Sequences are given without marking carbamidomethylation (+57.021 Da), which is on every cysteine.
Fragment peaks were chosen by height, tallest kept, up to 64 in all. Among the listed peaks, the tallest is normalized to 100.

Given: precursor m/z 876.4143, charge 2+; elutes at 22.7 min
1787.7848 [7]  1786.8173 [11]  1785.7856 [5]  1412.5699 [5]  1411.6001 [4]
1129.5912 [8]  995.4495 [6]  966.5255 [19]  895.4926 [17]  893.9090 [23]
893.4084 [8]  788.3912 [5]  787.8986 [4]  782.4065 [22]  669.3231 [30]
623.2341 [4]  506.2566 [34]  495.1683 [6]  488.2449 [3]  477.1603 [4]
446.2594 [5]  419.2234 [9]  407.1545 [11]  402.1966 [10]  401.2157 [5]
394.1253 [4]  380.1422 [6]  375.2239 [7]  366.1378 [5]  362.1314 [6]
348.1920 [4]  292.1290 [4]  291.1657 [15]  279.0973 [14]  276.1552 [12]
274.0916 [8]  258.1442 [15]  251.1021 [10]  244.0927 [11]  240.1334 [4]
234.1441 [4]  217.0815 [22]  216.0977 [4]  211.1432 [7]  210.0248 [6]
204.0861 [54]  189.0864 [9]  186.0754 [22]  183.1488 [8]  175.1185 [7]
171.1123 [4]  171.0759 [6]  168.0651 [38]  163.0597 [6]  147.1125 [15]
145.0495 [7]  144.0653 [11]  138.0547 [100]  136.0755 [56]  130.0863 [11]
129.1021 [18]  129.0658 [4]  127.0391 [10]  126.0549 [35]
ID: TDYDQYALLYSQGSK (confidence 0.99)
Modifications: none; Chemical formula: C78H114N18O28; Precursor mass error: +5.2 ppm; Intensity explained: 41%; Protein match: Prostaglandin-H2 D-isomerase (PTGDS, P41222); Position in protein: 123-137; Organism: Homo sapiens; Neutral mass: 1750.814 Da; Cleavage: one end was not made by the enzyme; Order taken from the database: T1-D2
Assignments:
1787.7848 [7](?)  1786.8173 [11](?)  1785.7856 [5](?)  1412.5699 [5](?)  1411.6001 [4](?)
1129.5912 [8](y10)  995.4495 [6](?)  966.5255 [19](y9)  895.4926 [17](y8)  893.9090 [23](?)
893.4084 [8](?)  788.3912 [5](?)  787.8986 [4](?)  782.4065 [22](y7)  669.3231 [30](y6)
623.2341 [4](b5)  506.2566 [34](y5)  495.1683 [6](b4)  488.2449 [3](y5-18)  477.1603 [4](b4-18)
446.2594 [5](?)  419.2234 [9](y4)  407.1545 [11](internal YDQ)  402.1966 [10](y4-17)  401.2157 [5](y4-18)
394.1253 [4](internal DYD)  380.1422 [6](b3)  375.2239 [7](?)  366.1378 [5](?)  362.1314 [6](b3-18)
348.1920 [4](internal YAL)  292.1290 [4](?)  291.1657 [15](y3)  279.0973 [14](?)  276.1552 [12](?)
274.0916 [8](?)  258.1442 [15](?)  251.1021 [10](?)  244.0927 [11](?)  240.1334 [4](?)
234.1441 [4](y2)  217.0815 [22](b2)  216.0977 [4](?)  211.1432 [7](?)  210.0248 [6](?)
204.0861 [54](?)  189.0864 [9](a2)  186.0754 [22](?)  183.1488 [8](?)  175.1185 [7](?)
171.1123 [4](?)  171.0759 [6](?)  168.0651 [38](?)  163.0597 [6](?)  147.1125 [15](y1)
145.0495 [7](?)  144.0653 [11](?)  138.0547 [100](?)  136.0755 [56](imm(Y))  130.0863 [11](y1-17)
129.1021 [18](y1-18)  129.0658 [4](?)  127.0391 [10](?)  126.0549 [35](?)

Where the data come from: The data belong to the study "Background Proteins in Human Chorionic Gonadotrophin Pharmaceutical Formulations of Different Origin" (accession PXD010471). Sample source (organism): Homo sapiens. The protein sample was treated with trypsin for digestion. The instrument was Q Exactive, and the fragmentation method was HCD.